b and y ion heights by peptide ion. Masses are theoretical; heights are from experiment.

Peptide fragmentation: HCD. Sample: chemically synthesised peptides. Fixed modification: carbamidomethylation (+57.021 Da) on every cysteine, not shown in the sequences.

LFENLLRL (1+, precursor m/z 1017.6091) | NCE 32
261.160	7	b2
288.203	5	y2
390.202	5	b3
401.287	2	y3
504.245	15	b4
514.371	3	y4
617.329	13	b5
628.414	25	y5
730.413	4	b6
757.457	2	y6
886.515	15	b7
904.525	100	y7

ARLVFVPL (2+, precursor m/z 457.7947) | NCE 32
228.146	2	b2
229.155	100	y2
341.230	1	b3
440.298	6	b4
587.366	47	b5
686.435	55	b6
687.444	17	y6

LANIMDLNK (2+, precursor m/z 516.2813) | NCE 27
147.113	17	y1
185.128	57	b2
261.156	18	y2
299.171	45	b3
374.240	12	y3
412.255	10	b4
424.221	4	y7²⁺
459.739	5	y8²⁺
489.267	19	y4
543.296	3	b5
620.307	81	y5
658.323	9	b6
733.391	35	y6
847.434	100	y7
918.471	49	y8

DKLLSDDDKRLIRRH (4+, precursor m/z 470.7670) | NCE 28
156.077	18	y1
244.129	15	b2
326.886	58	y7³⁺
357.213	7	b3
365.228	9	y8³⁺
403.571	19	y9³⁺
441.913	1	y10³⁺
470.924	36	y11³⁺
471.596	9	b12³⁺
489.825	2	y7²⁺
508.618	62	y12³⁺
546.313	100	y13³⁺
557.329	3	b5
575.664	3	b14³⁺
589.011	2	y14³⁺
672.356	2	b6
705.882	4	y11²⁺
706.891	1	b12²⁺
762.424	3	y12²⁺
787.383	2	b7
902.410	5	b8

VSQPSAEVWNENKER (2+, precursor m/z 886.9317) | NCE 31
175.119	6	y1
304.162	5	y2
546.299	8	y4
637.810	6	y10²⁺
681.326	9	y11²⁺
729.852	100	y12²⁺
789.385	16	y6
837.398	6	y14²⁺
975.464	48	y7
1074.533	28	y8
1203.575	22	y9
1274.612	11	y10
1361.644	18	y11
1458.697	94	y12

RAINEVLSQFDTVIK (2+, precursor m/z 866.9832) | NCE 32
147.113	72	y1
228.146	3	b2
260.197	93	y2
341.230	5	b3
359.265	16	y3
398.737	23	b7²⁺
442.253	13	b8²⁺
455.272	5	b4
460.313	47	y4
506.283	9	b9²⁺
575.340	11	y5
579.817	18	b10²⁺
584.315	28	b5
637.330	13	b11²⁺
683.383	63	b6
687.854	52	b12²⁺
722.408	7	y6
737.388	4	b13²⁺
793.930	3	b14²⁺
796.468	100	b7
850.467	3	y7
883.500	31	b8
937.499	10	y8
1011.558	77	b9
1050.583	6	y9
1149.651	6	y10
1158.627	19	b10
1273.654	94	b11
1374.701	49	b12
1392.737	2	y12
1473.770	71	b13
1576.858	3	y14
1586.854	29	b14

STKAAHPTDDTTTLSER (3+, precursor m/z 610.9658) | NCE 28
175.119	6	y1
189.087	13	b2
298.661	6	b6²⁺
304.162	2	y2
317.182	2	b3
353.690	2	y6²⁺
388.219	4	b4
391.194	17	y3
397.711	10	b8²⁺
455.225	12	b9²⁺
459.256	5	b5
504.278	20	y4
512.738	17	b10²⁺
563.262	10	b11²⁺
596.315	70	b6
613.786	7	b12²⁺
618.291	100	y11²⁺
664.310	5	b13²⁺
686.821	9	y12²⁺
706.373	22	y6
722.339	5	y13²⁺
757.858	35	y14²⁺
807.421	17	y7
821.905	47	y15²⁺
872.429	2	y16²⁺
922.448	14	y8
1037.475	26	y9
1125.517	2	b11
1138.522	11	y10
1235.575	15	y11

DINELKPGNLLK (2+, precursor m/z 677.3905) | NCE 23
147.113	27	y1
229.118	14	b2
260.197	17	y2
343.161	15	b3
373.281	4	y3
441.792	2	y8²⁺
472.204	54	b4
491.254	3	b9²⁺
506.314	3	y9²⁺
544.345	3	y5
547.796	10	b10²⁺
563.335	69	y10²⁺
585.288	32	b5
604.338	1	b11²⁺
619.877	36	y11²⁺
641.398	100	y6
713.383	3	b6
769.493	38	y7
882.577	24	y8
981.500	4	b9
1011.620	9	y9
1094.584	12	b10
1125.663	10	y10
1207.668	11	b11

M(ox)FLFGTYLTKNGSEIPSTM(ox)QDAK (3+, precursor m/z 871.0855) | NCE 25
147.113	3	y1
218.150	3	y2
295.111	26	b2
408.195	33	b3
447.205	24	y8²⁺
555.264	6	b4
697.317	3	y13²⁺
761.364	6	y14²⁺
803.385	24	b14²⁺
811.888	6	y15²⁺
859.927	9	b15²⁺
876.396	4	b7
893.403	100	y8
949.962	9	y17²⁺
1006.487	7	y9
1028.996	27	y19²⁺
1102.531	44	y20²⁺
1135.530	4	y10
1159.073	20	y21²⁺
1218.623	3	b10
1393.626	7	y13
1605.762	4	b14
1718.846	4	b15

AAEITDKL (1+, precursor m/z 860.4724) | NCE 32
143.081	34	b2
260.197	38	y2
272.124	100	b3
375.224	23	y3
385.208	25	b4
476.271	48	y4
486.256	15	b5
589.356	16	y5
601.283	11	b6
718.398	6	y6
729.378	6	b7

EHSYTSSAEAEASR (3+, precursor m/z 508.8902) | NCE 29
175.119	13	y1
231.619	1	y4²⁺
262.151	17	y2
267.109	12	b2
267.138	7	y5²⁺
309.630	3	b5²⁺
331.659	2	y6²⁺
333.188	50	y3
354.141	6	b3
367.177	3	y7²⁺
396.662	2	b7²⁺
432.180	2	b8²⁺
454.209	3	y9²⁺
462.231	69	y4
496.701	6	b9²⁺
517.204	6	b4
532.220	2	b10²⁺
533.268	100	y5
618.252	9	b5
662.310	56	y6
705.284	7	b6
733.348	15	y7
792.316	12	b7
820.380	4	y8
863.353	14	b8
907.412	1	y9
992.396	9	b9
1063.433	2	b10